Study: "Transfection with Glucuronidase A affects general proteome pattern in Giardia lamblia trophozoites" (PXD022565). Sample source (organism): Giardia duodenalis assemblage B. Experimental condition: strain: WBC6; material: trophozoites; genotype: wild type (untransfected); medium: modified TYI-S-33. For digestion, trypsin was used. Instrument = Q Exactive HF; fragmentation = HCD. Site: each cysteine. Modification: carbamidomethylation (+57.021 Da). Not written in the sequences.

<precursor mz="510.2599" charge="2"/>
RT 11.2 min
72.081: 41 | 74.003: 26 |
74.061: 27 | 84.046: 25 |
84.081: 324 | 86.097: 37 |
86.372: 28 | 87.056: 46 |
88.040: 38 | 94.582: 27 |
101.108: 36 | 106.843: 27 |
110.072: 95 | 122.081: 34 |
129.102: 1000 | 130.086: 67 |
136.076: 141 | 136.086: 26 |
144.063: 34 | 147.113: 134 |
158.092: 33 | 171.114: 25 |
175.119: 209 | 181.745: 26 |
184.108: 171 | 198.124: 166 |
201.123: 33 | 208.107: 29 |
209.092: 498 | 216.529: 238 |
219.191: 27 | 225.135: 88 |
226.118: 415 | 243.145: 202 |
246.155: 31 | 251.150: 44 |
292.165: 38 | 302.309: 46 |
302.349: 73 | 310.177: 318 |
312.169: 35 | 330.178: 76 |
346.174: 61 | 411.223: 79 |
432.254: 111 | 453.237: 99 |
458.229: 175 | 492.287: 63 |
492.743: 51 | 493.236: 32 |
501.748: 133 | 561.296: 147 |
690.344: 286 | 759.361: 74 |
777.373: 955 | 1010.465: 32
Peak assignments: 175.119 (y1 +R), 246.155 (y2 +A), 432.254 (y4 +SV), 561.296 (y5 +E), 690.344 (y6 +E), 777.373 (y7 +S), 453.237 (y8++ +K), 243.145 (b2 +NK), 330.178 (b3 +S), 158.092 (y1-NH3), 759.361 (y7-H2O), 225.135 (b2-H2O), 226.118 (b2-NH3), 312.169 (b3-H2O), 87.056 (a1), 501.748 (precursor-NH3++), 171.114 (internal VA), 72.081 (V immonium), 84.046 (E-H2O immonium), 84.081 (K-NH3 immonium), 101.108 (K immonium)
Putative peptide: NKSEESVAR [firm, 99%]
PTMs: none
Theoretical neutral mass: 1018.5043 Da
Explained intensity: 46%
Cleavages seen: 7 of 8
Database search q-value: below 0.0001
Protein match: 60S ribosomal protein L13 (QR46_2621, A0A132NTI3)
Residues: 141-149
Organism: Giardia duodenalis
Measured neutral mass: 1018.505 Da
Order taken from the database: S6-V7